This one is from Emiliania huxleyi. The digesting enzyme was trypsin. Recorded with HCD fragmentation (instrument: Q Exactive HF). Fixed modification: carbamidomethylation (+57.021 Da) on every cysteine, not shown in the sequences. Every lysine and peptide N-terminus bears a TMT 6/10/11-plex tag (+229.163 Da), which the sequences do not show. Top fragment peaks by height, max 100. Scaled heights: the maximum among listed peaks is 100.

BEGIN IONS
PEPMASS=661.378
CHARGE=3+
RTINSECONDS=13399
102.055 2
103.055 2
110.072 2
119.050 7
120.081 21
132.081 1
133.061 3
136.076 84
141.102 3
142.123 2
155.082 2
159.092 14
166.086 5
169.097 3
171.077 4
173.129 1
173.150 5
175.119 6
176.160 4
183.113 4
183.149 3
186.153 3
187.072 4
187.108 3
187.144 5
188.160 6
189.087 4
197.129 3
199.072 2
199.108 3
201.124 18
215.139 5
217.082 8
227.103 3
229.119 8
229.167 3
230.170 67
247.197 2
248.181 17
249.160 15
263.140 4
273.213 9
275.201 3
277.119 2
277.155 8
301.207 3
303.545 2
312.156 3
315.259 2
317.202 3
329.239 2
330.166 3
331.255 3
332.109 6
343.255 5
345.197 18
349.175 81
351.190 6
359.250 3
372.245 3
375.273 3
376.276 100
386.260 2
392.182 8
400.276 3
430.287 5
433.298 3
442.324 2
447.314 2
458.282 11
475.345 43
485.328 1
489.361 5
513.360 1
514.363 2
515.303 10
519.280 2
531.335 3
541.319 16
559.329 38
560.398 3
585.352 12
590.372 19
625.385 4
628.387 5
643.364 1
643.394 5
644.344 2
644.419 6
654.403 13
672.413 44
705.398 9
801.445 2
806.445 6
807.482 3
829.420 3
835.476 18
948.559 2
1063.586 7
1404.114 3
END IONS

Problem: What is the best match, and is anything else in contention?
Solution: DLTIYLDITDDVK 99%

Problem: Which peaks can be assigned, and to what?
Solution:
| m/z | ion |
|---|---|
| 136.076 | immonium Y |
| 187.144 | internal LT-CO |
| 189.087 | internal TD-CO |
| 197.129 | internal LT-H2O |
| 199.072 | internal TD-H2O |
| 201.124 | internal LD-CO |
| 215.139 | internal LT |
| 217.082 | internal TD |
| 229.119 | internal LD |
| 230.170 | cleaved tag |
| 249.160 | internal IY-CO |
| 277.155 | internal IY |
| 312.156 | internal DIT-H2O |
| 317.202 | a1 |
| 330.166 | internal DIT |
| 332.109 | internal TDD |
| 345.197 | b1 |
| 359.250 | y1-NH3 |
| 376.276 | y1 |
| 392.182 | internal YLD |
| 430.287 | a2 |
| 458.282 | b2 |
| 475.345 | y2 |
| 531.335 | a3 |
| 541.319 | b3-H2O |
| 559.329 | b3 |
| 590.372 | y3 |
| 644.419 | a4 |
| 654.403 | b4-H2O |
| 672.413 | b4 |
| 705.398 | y4 |
| 806.445 | y5 |
| 807.482 | a5 |
| 835.476 | b5 |
| 948.559 | b6 |
| 1063.586 | b7 |

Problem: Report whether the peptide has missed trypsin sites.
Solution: Missed sites: 0.

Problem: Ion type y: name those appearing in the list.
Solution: y1, y2, y3, y4 and y5.